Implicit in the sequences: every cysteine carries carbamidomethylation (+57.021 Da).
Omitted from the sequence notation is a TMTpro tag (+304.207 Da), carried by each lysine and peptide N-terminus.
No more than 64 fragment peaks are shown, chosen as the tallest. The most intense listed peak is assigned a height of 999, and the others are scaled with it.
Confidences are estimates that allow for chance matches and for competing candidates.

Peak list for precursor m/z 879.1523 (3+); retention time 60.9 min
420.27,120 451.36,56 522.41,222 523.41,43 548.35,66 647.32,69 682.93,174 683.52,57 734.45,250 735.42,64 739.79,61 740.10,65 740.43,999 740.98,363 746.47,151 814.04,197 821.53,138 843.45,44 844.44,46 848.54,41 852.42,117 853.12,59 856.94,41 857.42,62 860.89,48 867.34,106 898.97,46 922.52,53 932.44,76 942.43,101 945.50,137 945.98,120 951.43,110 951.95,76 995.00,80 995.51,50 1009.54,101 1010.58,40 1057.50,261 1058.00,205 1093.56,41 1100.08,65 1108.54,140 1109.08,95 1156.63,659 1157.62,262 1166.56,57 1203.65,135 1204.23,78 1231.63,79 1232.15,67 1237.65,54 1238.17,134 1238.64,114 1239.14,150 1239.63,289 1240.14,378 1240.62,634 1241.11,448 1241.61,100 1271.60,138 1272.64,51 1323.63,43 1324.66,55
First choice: DQVVGEKN(deam)FSTSPDAK
Confidence in the match: confident, 98%
Precursor mass error: +1.1 ppm
Intensity explained: 54%
Backbone bonds with an ion: 13 of 15
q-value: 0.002
Species: Streptomyces formicae
Order not fixed by the main ion series: G5-E6, P13-D14
Peak labels:
420.27,120 [b1+] 451.36,56 [y1+] 522.41,222 [y2+] 523.41,43 [y2+ 13C] 548.35,66 [b2+] 647.32,69 [b3+] 682.93,174 [b7++] 683.52,57 [unknown] 734.45,250 [y4+] 735.42,64 [y4+ 13C] 739.79,61 [unknown] 740.10,65 [unknown] 740.43,999 [b8++] 740.98,363 [unknown] 746.47,151 [b4+] 814.04,197 [b9++] 821.53,138 [y5+] 843.45,44 [y10-H2O++] 844.44,46 [unknown] 848.54,41 [b10-H2O++] 852.42,117 [y10++] 853.12,59 [unknown] 856.94,41 [unknown] 857.42,62 [b10++] 860.89,48 [unknown] 867.34,106 [unknown] 898.97,46 [b11-H2O++] 922.52,53 [y6+] 932.44,76 [b6+] 942.43,101 [b12-H2O++] 945.50,137 [y12++] 945.98,120 [unknown] 951.43,110 [b12++] 951.95,76 [unknown] 995.00,80 [y13++] 995.51,50 [unknown] 1009.54,101 [y7+] 1010.58,40 [y7+ 13C] 1057.50,261 [b14++] 1058.00,205 [unknown] 1093.56,41 [unknown] 1100.08,65 [unknown] 1108.54,140 [y15++] 1109.08,95 [unknown] 1156.63,659 [y8+] 1157.62,262 [y8+ 13C] 1166.56,57 [unknown] 1203.65,135 [unknown] 1204.23,78 [unknown] 1231.63,79 [unknown] 1232.15,67 [unknown] 1237.65,54 [unknown] 1238.17,134 [unknown] 1238.64,114 [unknown] 1239.14,150 [unknown] 1239.63,289 [unknown] 1240.14,378 [unknown] 1240.62,634 [unknown] 1241.11,448 [unknown] 1241.61,100 [unknown] 1271.60,138 [y9+] 1272.64,51 [y9+ 13C] 1323.63,43 [unknown] 1324.66,55 [unknown]

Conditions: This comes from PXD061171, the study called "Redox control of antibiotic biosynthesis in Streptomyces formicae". This one is from Streptomyces formicae. The peptides result from digestion with trypsin. Fragmentation by CID; spectra measured on Orbitrap Eclipse. Low-resolution MS/MS; allow 0.5 m/z on fragment masses.